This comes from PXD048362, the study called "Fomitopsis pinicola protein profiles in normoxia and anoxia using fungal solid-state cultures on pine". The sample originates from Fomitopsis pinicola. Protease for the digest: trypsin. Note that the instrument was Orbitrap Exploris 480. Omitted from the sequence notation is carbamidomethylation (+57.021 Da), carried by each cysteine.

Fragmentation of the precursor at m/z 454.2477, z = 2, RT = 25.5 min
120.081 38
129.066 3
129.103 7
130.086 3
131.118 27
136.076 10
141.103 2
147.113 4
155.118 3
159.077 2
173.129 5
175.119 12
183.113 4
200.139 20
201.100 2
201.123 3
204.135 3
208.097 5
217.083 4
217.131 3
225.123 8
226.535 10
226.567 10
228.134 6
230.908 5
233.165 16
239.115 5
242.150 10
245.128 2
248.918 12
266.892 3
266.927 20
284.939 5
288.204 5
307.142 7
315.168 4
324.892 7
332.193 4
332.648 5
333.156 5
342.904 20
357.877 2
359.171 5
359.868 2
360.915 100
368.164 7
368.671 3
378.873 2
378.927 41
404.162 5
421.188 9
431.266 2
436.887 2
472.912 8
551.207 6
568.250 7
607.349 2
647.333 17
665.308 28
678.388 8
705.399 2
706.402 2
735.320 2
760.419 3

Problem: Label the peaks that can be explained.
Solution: y(1) (147.113), y(2) (204.135), y(3) (332.193), y(4) (431.266), y(6) (647.333), y(7) (760.419), y(1)-H2O (129.103), y(1)-NH3 (130.086), y(3)-NH3 (315.168), a(2) (233.165), imm. F (120.081)

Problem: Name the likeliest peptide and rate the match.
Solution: FLSEVQGK (confidence 99%)

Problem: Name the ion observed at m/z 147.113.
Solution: That's y(1) at m/z 147.113, in other words the last residue (K), charge 1+.

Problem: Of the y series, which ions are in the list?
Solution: y1, y2, y3, y4, y6 and y7.